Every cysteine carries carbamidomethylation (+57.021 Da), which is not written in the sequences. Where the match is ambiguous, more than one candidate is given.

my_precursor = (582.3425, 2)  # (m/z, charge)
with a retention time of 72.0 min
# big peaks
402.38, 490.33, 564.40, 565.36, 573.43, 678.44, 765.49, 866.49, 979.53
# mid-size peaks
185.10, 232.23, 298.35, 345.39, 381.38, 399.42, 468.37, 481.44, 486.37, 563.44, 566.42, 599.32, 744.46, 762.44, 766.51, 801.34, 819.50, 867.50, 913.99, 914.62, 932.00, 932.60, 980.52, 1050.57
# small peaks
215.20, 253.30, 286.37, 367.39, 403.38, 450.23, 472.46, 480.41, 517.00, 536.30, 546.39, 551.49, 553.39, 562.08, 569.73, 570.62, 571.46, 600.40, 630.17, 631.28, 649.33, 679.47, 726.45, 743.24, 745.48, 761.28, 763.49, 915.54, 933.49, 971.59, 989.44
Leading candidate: IALTSIYGIGR
How sure: 0.99
Runners-up: n/a
Calculated monoisotopic mass: 1162.6710 Da; Explained intensity: 80%; Bonds covered: 9 of 10; From protein: Small ribosomal subunit protein uS13 (rpsM, O51453); Protein positions: 17-27; Order taken from the database: G10-R11
Marked peaks:
  185.10 b2
  215.20 y2-17
  232.23 y2
  298.35 b3
  345.39 y3
  381.38 b4-18
  399.42 b4
  402.38 y4
  403.38 y4 isotope
  468.37 b5-18
  486.37 b5
  490.33 y9^2+
  565.36 y5
  566.42 y5 isotope
  573.43 precursor-18^2+
  599.32 b6
  600.40 b6 isotope
  678.44 y6
  679.47 y6 isotope
  744.46 b7-18
  745.48 b7-18 isotope
  762.44 b7
  763.49 b7 isotope
  765.49 y7
  766.51 y7 isotope
  819.50 b8
  866.49 y8
  867.50 y8 isotope
  914.62 b9-18
  915.54 b9-18 isotope
  932.60 b9
  933.49 b9 isotope
  971.59 b10-18
  979.53 y9
  980.52 y9 isotope
  1050.57 y10

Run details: Sample origin: Borreliella burgdorferi. Sample conditions: run type: fraction series; strain: B31-5A4; material: cell lysate; medium: BSK-II medium; extract: glycerol gradient 10-40% fraction; fraction: fraction 7. The protein sample was treated with trypsin for digestion. The mass spectrometer used was LTQ Orbitrap Velos, with CID as the fragmentation method. The fragment scans are low resolution (about ±0.5 m/z).